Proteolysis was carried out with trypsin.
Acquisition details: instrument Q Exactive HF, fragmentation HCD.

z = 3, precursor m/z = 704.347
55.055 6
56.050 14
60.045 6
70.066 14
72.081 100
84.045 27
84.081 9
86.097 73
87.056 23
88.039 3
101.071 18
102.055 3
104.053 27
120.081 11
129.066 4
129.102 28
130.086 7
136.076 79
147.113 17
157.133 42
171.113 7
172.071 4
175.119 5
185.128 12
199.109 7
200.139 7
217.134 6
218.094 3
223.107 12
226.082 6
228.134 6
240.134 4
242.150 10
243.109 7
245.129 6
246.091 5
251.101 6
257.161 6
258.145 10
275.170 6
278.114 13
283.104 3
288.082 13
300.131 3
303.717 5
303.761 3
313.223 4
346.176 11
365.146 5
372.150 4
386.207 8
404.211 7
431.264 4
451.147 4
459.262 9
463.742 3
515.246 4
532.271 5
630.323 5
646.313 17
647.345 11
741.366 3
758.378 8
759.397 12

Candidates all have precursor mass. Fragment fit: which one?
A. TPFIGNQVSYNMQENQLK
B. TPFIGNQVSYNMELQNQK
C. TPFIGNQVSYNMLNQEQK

Answer: C

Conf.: almost certain
Peak annotations:
m/z 147.113: y1
m/z 275.170: y2
m/z 404.211: y3
m/z 532.271: y4
m/z 646.313: y5
m/z 759.397: y6
m/z 741.366: y12^2+
m/z 199.109: b2
m/z 346.176: b3
m/z 459.262: b4
m/z 630.323: b6
m/z 758.378: b7
m/z 129.102: y1-H2O
m/z 130.086: y1-NH3
m/z 257.161: y2-H2O
m/z 258.145: y2-NH3
m/z 386.207: y3-H2O
m/z 515.246: y4-NH3
m/z 171.113: a2
m/z 431.264: a4
m/z 172.071: int. GN
m/z 200.139: int. QV-CO
m/z 217.134: int. PF-CO
m/z 218.094: int. NM-CO
m/z 223.107: int. SY-CO
m/z 228.134: int. QV
m/z 243.109: int. NQ
m/z 245.129: int. PF
m/z 246.091: int. NM
m/z 251.101: int. SY
m/z 278.114: int. YN
m/z 300.131: int. GNQ
m/z 365.146: int. SYN
m/z 372.150: int. NQE
m/z 60.045: immonium S
m/z 70.066: immonium P
m/z 72.081: immonium V
m/z 84.045: immonium E-H2O
m/z 84.081: immonium K-NH3
m/z 86.097: immonium L/I
m/z 87.056: immonium N
m/z 101.071: immonium Q
m/z 102.055: immonium E
m/z 104.053: immonium M
m/z 120.081: immonium F
m/z 136.076: immonium Y